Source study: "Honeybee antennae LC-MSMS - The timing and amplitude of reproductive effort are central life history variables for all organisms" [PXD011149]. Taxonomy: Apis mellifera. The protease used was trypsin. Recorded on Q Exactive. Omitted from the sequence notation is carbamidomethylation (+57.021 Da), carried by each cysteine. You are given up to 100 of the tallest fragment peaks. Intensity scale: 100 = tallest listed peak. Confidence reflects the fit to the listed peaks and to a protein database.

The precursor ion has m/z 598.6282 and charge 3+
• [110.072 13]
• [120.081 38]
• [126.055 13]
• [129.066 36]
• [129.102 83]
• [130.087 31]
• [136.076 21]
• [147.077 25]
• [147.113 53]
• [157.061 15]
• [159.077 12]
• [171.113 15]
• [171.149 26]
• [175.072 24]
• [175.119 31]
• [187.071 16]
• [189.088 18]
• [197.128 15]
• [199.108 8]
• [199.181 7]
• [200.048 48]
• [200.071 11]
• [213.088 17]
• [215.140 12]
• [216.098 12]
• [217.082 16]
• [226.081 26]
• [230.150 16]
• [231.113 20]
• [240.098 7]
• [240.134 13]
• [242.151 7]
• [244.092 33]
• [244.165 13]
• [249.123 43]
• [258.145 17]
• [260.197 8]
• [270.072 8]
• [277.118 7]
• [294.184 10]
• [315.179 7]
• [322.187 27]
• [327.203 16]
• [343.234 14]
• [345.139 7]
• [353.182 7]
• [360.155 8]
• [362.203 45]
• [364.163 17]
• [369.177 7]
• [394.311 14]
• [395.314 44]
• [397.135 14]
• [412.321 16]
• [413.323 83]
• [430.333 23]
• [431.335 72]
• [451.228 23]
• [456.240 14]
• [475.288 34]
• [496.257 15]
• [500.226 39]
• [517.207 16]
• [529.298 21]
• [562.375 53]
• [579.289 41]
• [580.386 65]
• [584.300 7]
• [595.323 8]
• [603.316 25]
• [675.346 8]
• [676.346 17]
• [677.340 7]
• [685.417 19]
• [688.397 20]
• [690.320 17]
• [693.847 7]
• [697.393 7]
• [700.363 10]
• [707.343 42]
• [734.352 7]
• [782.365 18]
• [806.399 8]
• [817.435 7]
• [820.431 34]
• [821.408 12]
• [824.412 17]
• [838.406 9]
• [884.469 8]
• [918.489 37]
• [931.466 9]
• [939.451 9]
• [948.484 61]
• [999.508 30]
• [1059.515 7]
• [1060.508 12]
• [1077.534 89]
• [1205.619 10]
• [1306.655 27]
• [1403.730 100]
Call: SSSEPTKEQLQQEFR
Confidence in the match: secure
Share of listed intensity explained: 31%
Bonds covered: 12 of 14
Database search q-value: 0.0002
Protein's organism: Apis mellifera
Measured neutral mass: 1792.863 Da
Order not shown by the fragments: S3-E4
Peak identities: 120.081 is F immonium, 147.077 is a2, 157.061 is b2-H2O, 175.072 is b2, 175.119 is y1, 244.092 is b3-H2O, 322.187 is y2, 327.203 is int. PTK, 451.228 is y3, 579.289 is y4, 584.300 is int. PTKEQ, 603.316 is y9^2+, 690.320 is y5-NH3, 693.847 is y11-NH3^2+, 707.343 is y5, 820.431 is y6, 931.466 is y7-NH3, 948.484 is y7, 1059.515 is y8-H2O, 1060.508 is y8-NH3, 1077.534 is y8, 1205.619 is y9, 1306.655 is y10, 1403.730 is y11